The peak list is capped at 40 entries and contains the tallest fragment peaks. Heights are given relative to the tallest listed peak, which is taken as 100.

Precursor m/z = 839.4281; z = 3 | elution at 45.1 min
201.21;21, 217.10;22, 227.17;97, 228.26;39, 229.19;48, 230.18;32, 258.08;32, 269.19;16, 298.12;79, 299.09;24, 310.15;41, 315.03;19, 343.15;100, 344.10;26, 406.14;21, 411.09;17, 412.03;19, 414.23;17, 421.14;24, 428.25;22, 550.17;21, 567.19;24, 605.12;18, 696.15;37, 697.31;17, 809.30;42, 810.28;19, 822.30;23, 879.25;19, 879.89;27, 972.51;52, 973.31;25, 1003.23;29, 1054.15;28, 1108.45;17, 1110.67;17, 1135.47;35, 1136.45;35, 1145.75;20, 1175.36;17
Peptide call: LLAITSC(cam)PNGIAHTYMAAENLQK
Assignment confidence: 60%
Precursor neutral mass: 2515.262 Da
Peak identities: {"b2": 227.17, "b3": 298.12, "b4": 411.09, "y16++": 879.89, "y18++": 1003.23, "y21++": 1145.75}

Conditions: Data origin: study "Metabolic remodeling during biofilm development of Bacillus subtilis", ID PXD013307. In terms of species, the sample is from Bacillus subtilis subsp. subtilis NCIB 3610 = ATCC 6051 = DSM 10. The sample: strain: NCIB 3610; material: pellicle biofilm cells; time: 28 h. The digestion used trypsin. Ion dissociation was performed by HCD. Fragments were measured at unit resolution, so match them within 0.5 m/z.